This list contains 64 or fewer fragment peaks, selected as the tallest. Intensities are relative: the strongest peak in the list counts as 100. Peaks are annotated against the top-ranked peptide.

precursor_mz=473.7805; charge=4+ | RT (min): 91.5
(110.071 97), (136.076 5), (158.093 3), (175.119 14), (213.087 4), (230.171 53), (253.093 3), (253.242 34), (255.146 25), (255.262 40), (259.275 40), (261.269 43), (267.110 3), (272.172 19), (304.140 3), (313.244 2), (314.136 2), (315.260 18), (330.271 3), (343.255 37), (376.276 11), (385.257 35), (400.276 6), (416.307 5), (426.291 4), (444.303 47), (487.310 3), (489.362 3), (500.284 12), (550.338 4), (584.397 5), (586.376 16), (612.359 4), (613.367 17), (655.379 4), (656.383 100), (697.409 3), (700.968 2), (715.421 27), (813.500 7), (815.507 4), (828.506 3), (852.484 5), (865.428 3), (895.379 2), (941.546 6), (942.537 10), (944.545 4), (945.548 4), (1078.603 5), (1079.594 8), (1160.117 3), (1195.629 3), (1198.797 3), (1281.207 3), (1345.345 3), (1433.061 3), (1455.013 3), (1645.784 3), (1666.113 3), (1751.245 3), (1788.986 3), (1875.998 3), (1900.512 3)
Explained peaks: 175.119 -> y1 | 272.172 -> y2 | 385.257 -> y3 | 500.284 -> y4 | 613.367 -> y5 | 550.338 -> y7++ | 343.255 -> b1 | 444.303 -> b2 | 656.383 -> b4 | 158.093 -> y1-NH3 | 255.146 -> y2-NH3 | 426.291 -> b2-H2O | 315.260 -> a1 | 416.307 -> a2 | 213.087 -> internal-PD | 253.093 -> internal-DH | 267.110 -> internal-HE | 314.136 -> internal-TPD | 487.310 -> internal-EK(tmt) | 586.376 -> internal-K(tmt)LD | 715.421 -> internal-EK(tmt)LD | 110.071 -> imm. H | 230.171 -> whole tag
Match: (tmt)-ITPDHEK(tmt)LDIPR
Match probability: 99%
Modified residues: a TMT 6/10/11-plex tag on the N-terminus and a TMT 6/10/11-plex tag on K7
Precursor error: -0.2 ppm
Intensity explained: 64%
Cleavages seen: 9 of 11
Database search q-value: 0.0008
Organism: Mytilus galloprovincialis
Precursor neutral mass: 1891.093 Da

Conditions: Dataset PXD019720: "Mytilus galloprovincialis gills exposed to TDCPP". Derived from Mytilus galloprovincialis. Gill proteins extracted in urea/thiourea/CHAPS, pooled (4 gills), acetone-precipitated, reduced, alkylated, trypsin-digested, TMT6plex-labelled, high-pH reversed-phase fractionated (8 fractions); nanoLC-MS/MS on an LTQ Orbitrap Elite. Conditions of this sample: run type: fraction series; material: gills; mixed conditions: control, solvent control (acetone) and TDCPP 10 µg/L at 7 and 28 days; extract: high pH reversed-phase peptide fraction; fraction: fraction 4. The proteins underwent trypsin digestion. Which instrument? LTQ Orbitrap Elite.